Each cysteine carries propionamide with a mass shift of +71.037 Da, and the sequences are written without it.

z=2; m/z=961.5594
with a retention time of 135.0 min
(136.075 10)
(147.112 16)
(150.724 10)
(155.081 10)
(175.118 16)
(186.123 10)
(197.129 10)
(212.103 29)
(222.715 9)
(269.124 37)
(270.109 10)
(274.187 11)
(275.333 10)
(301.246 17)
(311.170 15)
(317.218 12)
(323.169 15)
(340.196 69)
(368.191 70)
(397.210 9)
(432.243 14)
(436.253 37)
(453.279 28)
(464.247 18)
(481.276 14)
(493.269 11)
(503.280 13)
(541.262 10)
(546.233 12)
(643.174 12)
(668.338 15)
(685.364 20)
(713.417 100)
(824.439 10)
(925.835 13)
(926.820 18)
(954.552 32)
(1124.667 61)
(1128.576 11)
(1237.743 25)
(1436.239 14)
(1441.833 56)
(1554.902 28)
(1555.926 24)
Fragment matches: y1 147.112, b2 155.081, int PN 212.103, b3 269.124, int PNV 311.170, y3 317.218, a4 340.196, b4 368.191, y4 432.243, a5 453.279, b5-NH3 464.247, b5 481.276, y5 503.280, b7-NH3 668.338, b7 685.364, y7 713.417, y8-NH3 824.439, y9 954.552, y11 1124.667, y12 1237.743, y14 1441.833, y15 1554.902
Possible sequences:
1. GPNVIGFLGLLQPLADGLK [near certain]
Modified residues: none
Formula: C90H148N22O24
Calculated monoisotopic mass: 1921.1037 Da
Intensity explained: 70%
Backbone bonds with an ion: 12 of 18
Source protein: NADH-ubiquinone oxidoreductase chain 1 (nad1, A0A8A1RX50)
Location: 41-59

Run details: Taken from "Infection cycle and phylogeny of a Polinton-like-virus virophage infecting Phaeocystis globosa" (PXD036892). Recorded for this sample: method: Q Exactive HF. The peptides come from proteins digested with trypsin. MS2 fragmentation method: HCD.